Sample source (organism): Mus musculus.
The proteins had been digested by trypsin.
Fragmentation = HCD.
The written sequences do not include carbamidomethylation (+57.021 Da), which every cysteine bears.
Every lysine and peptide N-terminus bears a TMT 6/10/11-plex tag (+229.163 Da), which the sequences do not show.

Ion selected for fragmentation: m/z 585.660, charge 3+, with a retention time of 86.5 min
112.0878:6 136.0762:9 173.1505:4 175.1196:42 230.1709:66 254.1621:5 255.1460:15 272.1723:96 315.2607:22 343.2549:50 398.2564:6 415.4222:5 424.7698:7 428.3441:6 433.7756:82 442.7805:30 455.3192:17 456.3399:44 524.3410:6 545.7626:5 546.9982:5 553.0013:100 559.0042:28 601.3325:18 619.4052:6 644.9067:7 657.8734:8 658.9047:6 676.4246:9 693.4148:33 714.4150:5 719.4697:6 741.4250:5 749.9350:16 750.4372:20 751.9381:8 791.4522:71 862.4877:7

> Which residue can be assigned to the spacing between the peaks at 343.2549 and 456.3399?
Gap 113.0850: leucine or isoleucine (L/I), residue mass 113.0841.

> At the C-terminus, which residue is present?
R, arginine.

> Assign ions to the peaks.
immonium R-NH3 112.0878
immonium Y 136.0762
y1 175.1196
tag ion 230.1709
y2-H2O 254.1621
y2-NH3 255.1460
y2 272.1723
a1 315.2607
b1 343.2549
y5-H3PO4²⁺ 398.2564
a2 428.3441
y6-H3PO4²⁺ 433.7756
int. PK 455.3192
b2 456.3399
prec-H3PO4³⁺ 553.0013
y9-H3PO4²⁺ 601.3325
b3 619.4052
y10-H3PO4²⁺ 657.8734
b8²⁺ 658.9047
b4 676.4246
b9-H3PO4²⁺ 693.4148
b5 791.4522
b6 862.4877

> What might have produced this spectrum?
LLYGDAPKS(+79.97)PR
Probability correct: 99%

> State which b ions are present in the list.
b1, b2, b3, b4, b5, b6 and b8.

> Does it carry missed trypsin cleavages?
1, namely after K8.

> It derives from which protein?
Ras-specific guanine nucleotide-releasing factor 1 (Rasgrf1, P27671), residues 710 to 720.

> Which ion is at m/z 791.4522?
It is b5 at m/z 791.4522: the first 5 residues (LLYGD), charge 1+.